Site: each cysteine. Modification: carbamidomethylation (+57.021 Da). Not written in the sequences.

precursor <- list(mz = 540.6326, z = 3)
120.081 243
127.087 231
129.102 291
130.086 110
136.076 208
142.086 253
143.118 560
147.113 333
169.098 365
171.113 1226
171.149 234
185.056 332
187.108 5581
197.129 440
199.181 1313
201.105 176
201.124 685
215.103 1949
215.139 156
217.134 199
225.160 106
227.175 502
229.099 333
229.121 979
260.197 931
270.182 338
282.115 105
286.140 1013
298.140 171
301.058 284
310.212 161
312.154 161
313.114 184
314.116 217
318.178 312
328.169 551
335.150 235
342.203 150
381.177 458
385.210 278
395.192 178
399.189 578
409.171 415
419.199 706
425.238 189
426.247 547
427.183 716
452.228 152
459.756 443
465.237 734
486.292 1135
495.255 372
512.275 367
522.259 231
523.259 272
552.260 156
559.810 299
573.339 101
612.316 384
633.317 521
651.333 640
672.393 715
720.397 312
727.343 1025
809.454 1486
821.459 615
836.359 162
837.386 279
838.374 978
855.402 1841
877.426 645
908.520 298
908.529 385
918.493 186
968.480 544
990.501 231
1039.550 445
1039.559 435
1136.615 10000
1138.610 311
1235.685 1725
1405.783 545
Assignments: 129.102 y1-H2O; 130.086 y1-NH3; 143.118 internal VA-CO; 147.113 y1; 171.113 internal VA; 187.108 a2; 197.129 internal VP; 201.105 internal PM-CO; 215.103 b2; 229.099 internal PM; 260.197 y2; 270.182 internal VAV; 286.140 b3; 328.169 internal VPM; 385.210 b4; 486.292 y4; 552.260 internal PMVHS; 559.810 y10-H2O^2; 651.333 internal PMVHSV; 672.393 y6; 809.454 y7; 908.520 y8; 1039.559 y9; 1136.615 y10; 1235.685 y11; 1405.783 y13
Candidate peptides:
1) DVAVVPMVHSVPELK - 99%
PTMs: none
Formula: C73H122N18O21S
Share of listed intensity explained: 58%
Residues the ladder does not order: D1-V2, S10-V11, P12-E13

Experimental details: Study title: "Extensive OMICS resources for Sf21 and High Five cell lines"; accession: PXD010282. The study covers Spodoptera frugiperda and Trichoplusia ni. Sample details: strain: High Five; material: cells; extract: tryptic peptides, high pH reversed-phase prefractionated; method: MaxQuant Andromeda peak list, HCD FTMS. Cleavage enzyme: trypsin. Charge deconvolution was applied to those fragments whose charge was readable.